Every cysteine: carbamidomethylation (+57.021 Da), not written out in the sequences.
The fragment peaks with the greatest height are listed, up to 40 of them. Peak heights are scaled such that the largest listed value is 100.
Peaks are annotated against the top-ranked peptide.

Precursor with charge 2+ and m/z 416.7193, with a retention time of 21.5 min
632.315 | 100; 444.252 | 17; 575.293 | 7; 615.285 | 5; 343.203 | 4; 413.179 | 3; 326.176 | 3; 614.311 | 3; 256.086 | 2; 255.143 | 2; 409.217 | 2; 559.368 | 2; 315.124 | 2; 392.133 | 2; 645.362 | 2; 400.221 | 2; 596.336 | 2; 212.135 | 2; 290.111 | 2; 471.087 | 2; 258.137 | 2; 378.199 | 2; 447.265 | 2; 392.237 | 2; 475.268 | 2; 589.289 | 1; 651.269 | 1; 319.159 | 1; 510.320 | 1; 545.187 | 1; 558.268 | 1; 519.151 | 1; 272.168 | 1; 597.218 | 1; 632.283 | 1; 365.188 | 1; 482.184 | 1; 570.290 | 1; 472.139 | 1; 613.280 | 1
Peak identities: [(632.32, "y(6)"), (444.25, "y(4)"), (575.29, "y(5)"), (615.29, "y(6)-NH3"), (343.20, "y(3)"), (326.18, "y(3)-NH3"), (614.31, "y(6)-H2O"), (255.14, "y(2)-NH3"), (290.11, "internal-GMT"), (558.27, "y(5)-NH3"), (272.17, "y(2)")]
Rank 1: SLGMTAPR (99%)
Formula: C34H61N11O11S
Error: -3.9 ppm
Neutral mass: 831.424 Da

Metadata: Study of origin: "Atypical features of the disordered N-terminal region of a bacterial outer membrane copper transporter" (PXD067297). Sample organism: Caulobacter vibrioides NA1000. The sample: strain: NA1000; medium: PYE. The digest was prepared with trypsin. The mass spectrometer used for acquisition was timsTOF Pro.